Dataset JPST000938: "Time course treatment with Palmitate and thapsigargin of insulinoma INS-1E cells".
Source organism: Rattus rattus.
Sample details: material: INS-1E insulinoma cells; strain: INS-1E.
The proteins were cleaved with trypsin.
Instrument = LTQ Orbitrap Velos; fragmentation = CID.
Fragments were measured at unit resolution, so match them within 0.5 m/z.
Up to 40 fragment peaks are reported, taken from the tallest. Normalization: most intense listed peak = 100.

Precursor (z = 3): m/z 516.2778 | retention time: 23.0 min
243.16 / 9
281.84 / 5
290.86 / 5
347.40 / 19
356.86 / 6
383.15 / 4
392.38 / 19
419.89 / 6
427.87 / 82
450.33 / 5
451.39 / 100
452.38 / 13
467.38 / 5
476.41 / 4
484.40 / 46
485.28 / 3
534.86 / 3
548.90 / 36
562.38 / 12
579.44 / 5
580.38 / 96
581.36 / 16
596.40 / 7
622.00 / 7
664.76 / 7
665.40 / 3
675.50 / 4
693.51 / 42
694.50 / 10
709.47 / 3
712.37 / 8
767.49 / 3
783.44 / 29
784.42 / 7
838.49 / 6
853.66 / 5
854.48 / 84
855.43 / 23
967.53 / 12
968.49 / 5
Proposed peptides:
  [iTRAQ8plex]-EDM[Dioxidation]AALEK[iTRAQ8plex] [tentative]
Precursor neutral mass: 1545.812 Da
Ions assigned:
y1: 451.39
y2: 580.38
y2 2+: 290.86
y3: 693.51
y3 2+: 347.40
b3: 712.37
b4: 783.44
b4 2+: 392.38
b5: 854.48
b5 2+: 427.87
b6: 967.53
b6 2+: 484.40
b7 2+: 548.90
y2-H2O: 562.38
y3-H2O: 675.50
y1 isotope: 452.38
y2 isotope: 581.36
y3 isotope: 694.50
b4 isotope: 784.42
b5 isotope: 855.43
b6 isotope: 968.49